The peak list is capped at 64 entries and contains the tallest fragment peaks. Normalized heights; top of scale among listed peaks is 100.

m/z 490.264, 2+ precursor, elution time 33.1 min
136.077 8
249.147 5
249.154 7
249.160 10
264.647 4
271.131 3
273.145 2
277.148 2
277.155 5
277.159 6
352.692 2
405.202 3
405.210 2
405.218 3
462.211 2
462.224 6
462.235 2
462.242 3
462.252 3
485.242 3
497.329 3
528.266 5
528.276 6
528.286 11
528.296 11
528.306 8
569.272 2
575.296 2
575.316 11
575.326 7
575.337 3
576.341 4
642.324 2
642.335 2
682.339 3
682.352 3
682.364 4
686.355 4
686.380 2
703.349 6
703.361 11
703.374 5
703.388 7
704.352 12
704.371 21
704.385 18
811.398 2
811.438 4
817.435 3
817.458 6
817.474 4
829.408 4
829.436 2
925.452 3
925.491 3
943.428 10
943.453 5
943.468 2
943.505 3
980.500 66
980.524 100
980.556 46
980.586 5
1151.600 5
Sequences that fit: {"YLQLSAER": 0.25}
Neutral mass: 978.513 Da
Annotation: 136.077 -> immonium Y, 249.160 -> a2, 277.155 -> b2, 405.210 -> b3, 462.235 -> y4, 575.316 -> y5, 703.374 -> y6

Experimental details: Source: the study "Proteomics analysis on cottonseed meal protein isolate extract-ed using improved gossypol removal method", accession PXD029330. The sample was sourced from Gossypium hirsutum. The study developed an alkaline extraction with an acidified ethanol gossypol-removal step to make a cottonseed meal protein isolate fit for human food. Label-free shotgun proteomics compared the isolate before and after gossypol removal, with three biological replicates each. Digestibility fractions from an in vitro pepsin and trypsin/chymotrypsin assay were also profiled. Sample conditions: material: cottonseed meal protein isolate; treatment: gossypol removal (phosphoric acid in ethanol). The enzyme used for digestion was trypsin. Acquisition was done on TripleTOF 6600.